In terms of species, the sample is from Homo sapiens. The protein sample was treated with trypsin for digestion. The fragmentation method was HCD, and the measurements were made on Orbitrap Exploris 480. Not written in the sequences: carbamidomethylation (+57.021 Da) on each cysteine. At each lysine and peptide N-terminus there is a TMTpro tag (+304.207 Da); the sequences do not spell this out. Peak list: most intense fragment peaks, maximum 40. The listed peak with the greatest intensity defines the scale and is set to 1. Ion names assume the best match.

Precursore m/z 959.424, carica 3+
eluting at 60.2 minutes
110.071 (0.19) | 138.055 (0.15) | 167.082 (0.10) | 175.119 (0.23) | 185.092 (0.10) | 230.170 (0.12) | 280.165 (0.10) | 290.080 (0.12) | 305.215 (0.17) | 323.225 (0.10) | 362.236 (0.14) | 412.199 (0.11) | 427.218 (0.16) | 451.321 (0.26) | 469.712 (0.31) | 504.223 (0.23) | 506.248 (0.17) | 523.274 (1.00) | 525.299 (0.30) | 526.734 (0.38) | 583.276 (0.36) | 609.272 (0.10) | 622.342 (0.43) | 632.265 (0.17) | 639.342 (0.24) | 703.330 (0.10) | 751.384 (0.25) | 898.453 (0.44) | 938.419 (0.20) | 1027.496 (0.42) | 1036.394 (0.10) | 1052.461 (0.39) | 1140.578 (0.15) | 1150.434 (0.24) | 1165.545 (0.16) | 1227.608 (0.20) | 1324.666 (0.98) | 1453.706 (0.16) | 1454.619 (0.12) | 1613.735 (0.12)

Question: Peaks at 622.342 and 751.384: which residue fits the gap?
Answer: A residue mass of 129.043, that of glutamate (E), matches the observed gap of 129.042.

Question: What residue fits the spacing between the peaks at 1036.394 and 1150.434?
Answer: Measured gap 114.040 versus residue mass 114.043: a match to asparagine (N).

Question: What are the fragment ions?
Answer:
| m/z | ion |
|---|---|
| 175.119 | y1 |
| 523.274 | y4 |
| 622.342 | y5 |
| 751.384 | y6 |
| 898.453 | y7 |
| 1027.496 | y8 |
| 1140.578 | y9 |
| 1227.608 | y10 |
| 1324.666 | y11 |
| 1453.706 | y12 |
| 1613.735 | y13 |
| 362.236 | b1 |
| 525.299 | b2 |
| 639.342 | b3 |
| 1036.394 | b6 |
| 1150.434 | b7 |
| 506.248 | y4-NH3 |
| 938.419 | b6-H3PO4 |
| 1052.461 | b7-H3PO4 |
| 1165.545 | b8-H3PO4 |
| 1454.619 | b10-H3PO4 |
| 167.082 | int. PS-H2O |
| 185.092 | int. PS |
| 290.080 | int. CE |
| 427.218 | int. EPSL |
| 703.330 | int. PSLEFE |
| 110.071 | imm H |
| 305.215 | cleaved tag |

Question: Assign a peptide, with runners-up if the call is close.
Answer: GYNS(ph)DDNLCEPSLEFEVPNHR
Match probability: 99%

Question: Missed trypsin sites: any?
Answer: Count: 0.